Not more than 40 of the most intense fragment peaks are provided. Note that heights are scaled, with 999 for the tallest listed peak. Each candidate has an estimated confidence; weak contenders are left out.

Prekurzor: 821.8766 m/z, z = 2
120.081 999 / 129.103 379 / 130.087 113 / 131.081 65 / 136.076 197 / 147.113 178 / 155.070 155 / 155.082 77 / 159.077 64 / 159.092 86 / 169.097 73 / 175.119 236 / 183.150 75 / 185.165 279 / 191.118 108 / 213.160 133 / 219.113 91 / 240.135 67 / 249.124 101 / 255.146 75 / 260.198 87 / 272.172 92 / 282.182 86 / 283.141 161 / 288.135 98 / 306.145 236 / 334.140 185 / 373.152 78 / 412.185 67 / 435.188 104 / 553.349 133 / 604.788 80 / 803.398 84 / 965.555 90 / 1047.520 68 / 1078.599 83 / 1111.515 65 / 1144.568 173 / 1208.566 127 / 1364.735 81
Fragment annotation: 120.081 (immonium F) | 129.103 (y1-H2O) | 130.087 (y1-NH3) | 131.081 (a2) | 147.113 (y1) | 159.077 (b2) | 260.198 (y2) | 283.141 (int. PGQ) | 288.135 (b3-H2O) | 306.145 (b3) | 334.140 (int. GFT[+27.9949]) | 412.185 (int. T[+27.9949]PGQ) | 435.188 (b4) | 604.788 (y10++) | 1047.520 (y9-CH4SO) | 1111.515 (y9) | 1144.568 (y10-CH4SO) | 1208.566 (y10)
Call: TGFT[+27.9949]PGQENEFM[+15.9949]IK
Match confidence: speculative, 25%
Alternative assignments: [+27.9949]-TGFTPGQENEFM[+15.9949]IK (speculative, 10%)
The peaks do not settle the modification site.
Observed mass: 1641.739 Da

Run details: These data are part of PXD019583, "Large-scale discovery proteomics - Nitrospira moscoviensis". Sample organism: Nitrospira moscoviensis. Sample conditions: strain: M-1; genome: NZ_CP011801.1; material: cells; medium: NOB mineral salts medium with nitrite; setting: membrane bioreactor, steady state; extract: membrane protein fraction (DDM solubilised). The enzyme used for digestion was trypsin. Spectra were acquired on Q Exactive.